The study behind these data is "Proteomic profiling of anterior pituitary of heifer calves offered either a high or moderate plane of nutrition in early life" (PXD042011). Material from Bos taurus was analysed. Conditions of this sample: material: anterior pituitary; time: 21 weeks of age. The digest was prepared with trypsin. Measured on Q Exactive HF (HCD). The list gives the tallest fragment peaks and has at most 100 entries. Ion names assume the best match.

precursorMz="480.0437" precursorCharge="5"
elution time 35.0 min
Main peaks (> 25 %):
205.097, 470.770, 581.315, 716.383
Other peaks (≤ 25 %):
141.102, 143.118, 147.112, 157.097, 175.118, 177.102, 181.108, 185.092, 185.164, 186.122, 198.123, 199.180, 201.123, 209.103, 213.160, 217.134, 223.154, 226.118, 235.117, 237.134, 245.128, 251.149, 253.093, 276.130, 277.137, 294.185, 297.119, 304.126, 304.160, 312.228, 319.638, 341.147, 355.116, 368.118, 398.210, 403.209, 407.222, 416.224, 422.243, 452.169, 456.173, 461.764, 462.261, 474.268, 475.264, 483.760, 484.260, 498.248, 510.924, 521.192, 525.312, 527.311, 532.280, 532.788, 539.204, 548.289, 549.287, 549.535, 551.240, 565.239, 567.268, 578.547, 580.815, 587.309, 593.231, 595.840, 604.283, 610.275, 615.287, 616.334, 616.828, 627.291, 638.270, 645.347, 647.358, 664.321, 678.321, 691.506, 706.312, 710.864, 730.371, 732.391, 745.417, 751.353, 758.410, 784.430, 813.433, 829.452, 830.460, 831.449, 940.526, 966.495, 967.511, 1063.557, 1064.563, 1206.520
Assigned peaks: 157.097 is a2 | 175.118 is y1 | 185.092 is b2 | 245.128 is y2-NH3 | 319.638 is b6^2+ | 341.147 is internal PQD | 355.116 is internal C(+57.02)GH | 368.118 is internal DDH | 398.210 is y4-H2O | 416.224 is y4 | 422.243 is y8^2+ | 452.169 is internal PC(+57.02)GH | 456.173 is internal PQDD | 461.764 is y9-H2O^2+ | 462.261 is y9-NH3^2+ | 470.770 is y9^2+ | 521.192 is b5-H2O | 525.312 is internal PGTLR | 527.311 is y10^2+ | 539.204 is b5 | 549.287 is y15^3+ | 551.240 is internal PC(+57.02)GHV | 593.231 is internal PQDDH | 595.840 is y11^2+ | 610.275 is a6 | 638.270 is b6 | 664.321 is internal PC(+57.02)GHVL | 706.312 is internal PQDDHI | 710.864 is y13^2+ | 751.353 is b7 | 940.526 is y9 | 1206.520 is b11
Top hit: SPC(+57.02)GHVLPQDDHIPGTLRPGSR
Probability: 99%
Modified residues: carbamidomethylation on C3 | Matched intensity: 36% | Bond coverage: 11 of 21 | From protein: Laminin subunit beta-2 (LAMB2, E1BDK6) | Protein positions: 656-677 | Taxon: Bos taurus
Further peaks fit a co-eluting peptide: FGAPPHAGGGIGLER/3 at m/z 479.25, with 205.097 is b2 | 304.160 is y2 | 474.268 is y4 | 758.410 is y8 | 829.452 is y9 | 1063.557 is y11